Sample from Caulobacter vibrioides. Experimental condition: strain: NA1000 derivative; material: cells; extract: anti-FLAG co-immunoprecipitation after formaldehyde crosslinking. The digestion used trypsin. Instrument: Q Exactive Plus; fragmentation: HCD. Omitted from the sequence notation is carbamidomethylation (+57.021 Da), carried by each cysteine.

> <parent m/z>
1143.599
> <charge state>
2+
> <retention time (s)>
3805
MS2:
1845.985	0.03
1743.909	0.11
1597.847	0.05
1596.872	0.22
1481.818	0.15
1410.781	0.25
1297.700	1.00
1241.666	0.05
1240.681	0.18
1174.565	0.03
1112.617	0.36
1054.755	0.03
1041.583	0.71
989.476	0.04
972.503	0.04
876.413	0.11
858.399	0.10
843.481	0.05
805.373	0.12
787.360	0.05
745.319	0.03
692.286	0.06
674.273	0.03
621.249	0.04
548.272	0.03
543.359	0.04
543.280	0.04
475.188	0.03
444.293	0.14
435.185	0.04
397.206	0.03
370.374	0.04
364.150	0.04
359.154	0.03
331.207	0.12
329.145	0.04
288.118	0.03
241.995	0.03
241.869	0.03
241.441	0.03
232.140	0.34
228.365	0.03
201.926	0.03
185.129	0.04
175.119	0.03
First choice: LAAGETFDAIGQAPTGGWVLVGR
Reliability: 99%
Mods: none
Elemental formula: C103H160N28O31
Explained intensity: 87%
Backbone bonds with an ion: 15 of 22
Measured neutral mass: 2285.183 Da
Residues whose order the peaks leave open: L1-A2, A3-T6, P14-T15, G16-W18
Labelled peaks: y1 at 175.119, y2 at 232.140, y3 at 331.207, y4 at 444.293, y5 at 543.359, y8 at 843.481, y10 at 1041.583, y11 at 1112.617, y12 at 1240.681, y13 at 1297.700, y14 at 1410.781, y15 at 1481.818, y16 at 1596.872, y17 at 1743.909, b2 at 185.129, b6 at 543.280, b8 at 805.373, b9 at 876.413, b10 at 989.476, b12 at 1174.565, b8-H2O at 787.360, b9-H2O at 858.399, int. GET at 288.118, int. AAGE at 329.145, int. AGET at 359.154, int. TFD at 364.150, int. GETF at 435.185